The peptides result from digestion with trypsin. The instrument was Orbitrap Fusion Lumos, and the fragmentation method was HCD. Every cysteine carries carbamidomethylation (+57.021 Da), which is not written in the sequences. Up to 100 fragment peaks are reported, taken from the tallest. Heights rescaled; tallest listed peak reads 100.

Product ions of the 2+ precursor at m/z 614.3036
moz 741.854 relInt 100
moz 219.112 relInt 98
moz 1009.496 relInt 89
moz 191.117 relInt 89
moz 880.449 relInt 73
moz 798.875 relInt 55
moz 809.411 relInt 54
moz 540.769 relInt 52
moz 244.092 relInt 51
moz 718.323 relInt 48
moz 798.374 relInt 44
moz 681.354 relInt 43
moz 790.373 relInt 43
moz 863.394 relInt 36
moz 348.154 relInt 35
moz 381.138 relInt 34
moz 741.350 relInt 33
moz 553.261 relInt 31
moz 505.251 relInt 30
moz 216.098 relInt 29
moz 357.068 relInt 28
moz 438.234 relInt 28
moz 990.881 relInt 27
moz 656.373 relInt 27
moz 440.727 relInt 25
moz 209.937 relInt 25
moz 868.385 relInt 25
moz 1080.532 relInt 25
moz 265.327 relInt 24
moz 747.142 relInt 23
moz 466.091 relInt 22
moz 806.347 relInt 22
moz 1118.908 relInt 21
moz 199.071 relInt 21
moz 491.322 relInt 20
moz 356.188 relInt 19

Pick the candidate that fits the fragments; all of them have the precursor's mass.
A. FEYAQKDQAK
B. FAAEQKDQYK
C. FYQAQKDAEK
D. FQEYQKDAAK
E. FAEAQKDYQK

Option: E; peptide: FAEAQKDYQK. b and y ions that find a matching peak: 2 for A, 10 for B, 2 for C, 2 for D and 13 for E.

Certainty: high, 99%
Peak labels: 191.117 = a_2+ | 219.112 = b_2+ | 348.154 = b_3+ | 438.234 = y_3+ | 440.727 = y_7++ | 505.251 = y_8++ | 540.769 = y_9++ | 553.261 = y_4+ | 681.354 = y_5+ | 790.373 = b_7+ | 809.411 = y_6+ | 880.449 = y_7+ | 1009.496 = y_8+ | 1080.532 = y_9+